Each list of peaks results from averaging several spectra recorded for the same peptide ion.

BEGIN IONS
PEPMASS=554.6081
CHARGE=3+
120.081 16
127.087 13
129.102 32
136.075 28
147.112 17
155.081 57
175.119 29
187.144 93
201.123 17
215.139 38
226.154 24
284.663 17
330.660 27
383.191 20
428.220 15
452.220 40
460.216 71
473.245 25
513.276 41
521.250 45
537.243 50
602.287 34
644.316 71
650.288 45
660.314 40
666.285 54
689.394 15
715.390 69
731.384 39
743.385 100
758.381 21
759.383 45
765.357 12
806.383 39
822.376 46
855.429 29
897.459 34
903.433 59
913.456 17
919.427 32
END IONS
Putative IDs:
- IRNEMVPGVEGGM(ox)TR [0.75]
- IRNEM(ox)VPGVEGGMTR [0.20]
Same sequence; the site is what is uncertain.
From protein: Aconitate hydratase A (acnA, P25516)
Matched peaks (top candidate): y1 175.119, y5 537.243, y6 666.285, y7 765.357, y8 822.376, y9 919.427, y9(2+) 460.216, b4 513.276, b5 644.316, b6 743.385, b8 897.459, y5-CH4SO 473.245, y6-CH4SO 602.287, y8-CH4SO 758.381, y9-CH4SO 855.429, y9-CH4SO(2+) 428.220, b2-NH3(2+) 127.087, a6 715.390, internal PGVE 383.191

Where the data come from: Taxon: Escherichia coli. Precursor fragmentation: HCD.